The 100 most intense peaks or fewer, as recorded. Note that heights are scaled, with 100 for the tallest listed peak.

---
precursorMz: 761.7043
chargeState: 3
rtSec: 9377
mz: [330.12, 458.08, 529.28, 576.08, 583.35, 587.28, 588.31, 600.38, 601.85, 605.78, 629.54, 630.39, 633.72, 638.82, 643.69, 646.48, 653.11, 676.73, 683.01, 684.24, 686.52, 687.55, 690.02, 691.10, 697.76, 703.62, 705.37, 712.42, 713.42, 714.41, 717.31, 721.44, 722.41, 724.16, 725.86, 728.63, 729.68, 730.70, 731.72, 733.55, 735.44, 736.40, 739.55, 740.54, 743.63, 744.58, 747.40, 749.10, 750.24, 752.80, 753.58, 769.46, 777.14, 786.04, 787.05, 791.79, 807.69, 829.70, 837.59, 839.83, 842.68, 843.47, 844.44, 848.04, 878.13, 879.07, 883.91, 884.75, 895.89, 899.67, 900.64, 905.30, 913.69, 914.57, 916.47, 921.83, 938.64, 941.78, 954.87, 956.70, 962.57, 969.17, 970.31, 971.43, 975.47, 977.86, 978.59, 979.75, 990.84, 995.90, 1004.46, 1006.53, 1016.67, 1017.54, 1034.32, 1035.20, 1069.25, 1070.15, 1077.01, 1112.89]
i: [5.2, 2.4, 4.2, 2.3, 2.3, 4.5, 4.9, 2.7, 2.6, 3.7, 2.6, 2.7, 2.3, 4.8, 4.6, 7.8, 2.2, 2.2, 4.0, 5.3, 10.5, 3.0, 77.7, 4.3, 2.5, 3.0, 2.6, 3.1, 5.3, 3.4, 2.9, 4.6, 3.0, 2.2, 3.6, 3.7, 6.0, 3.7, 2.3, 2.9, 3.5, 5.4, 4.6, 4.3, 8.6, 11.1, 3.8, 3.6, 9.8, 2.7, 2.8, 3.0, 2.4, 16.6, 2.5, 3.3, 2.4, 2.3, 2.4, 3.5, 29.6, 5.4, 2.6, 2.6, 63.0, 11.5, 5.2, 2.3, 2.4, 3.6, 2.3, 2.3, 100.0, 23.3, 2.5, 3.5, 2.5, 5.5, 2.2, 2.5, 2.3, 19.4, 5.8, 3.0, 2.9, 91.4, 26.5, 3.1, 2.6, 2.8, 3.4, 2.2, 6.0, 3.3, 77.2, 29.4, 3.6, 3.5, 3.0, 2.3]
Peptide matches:
1. SEIQAALEEAEASLEHEEGKI, 0.50
2. SELQAALEEAEASLEHEEGKI, 0.50
The I/L forms fit the peaks equally well.
Observed mass: 2282.091 Da
Annotation for the leading candidate:
913.69  y17^2
977.86  y18^2
690.02  y19^3
1034.32  y19^2
878.13  y16^2
842.68  y15^2
786.04  y14^2
713.42  b7
330.12  b3
529.28  b5
600.38  b6

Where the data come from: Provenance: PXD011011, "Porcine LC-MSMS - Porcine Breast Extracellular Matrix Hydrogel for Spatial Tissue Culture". This sample is of Sus scrofa domesticus origin. Experimental condition: material: decellularized breast fatty tissue extracellular matrix. Proteolytic enzyme: trypsin. Data acquired on LTQ Orbitrap Elite. Fragment masses are of low resolution, good to about 0.5 m/z.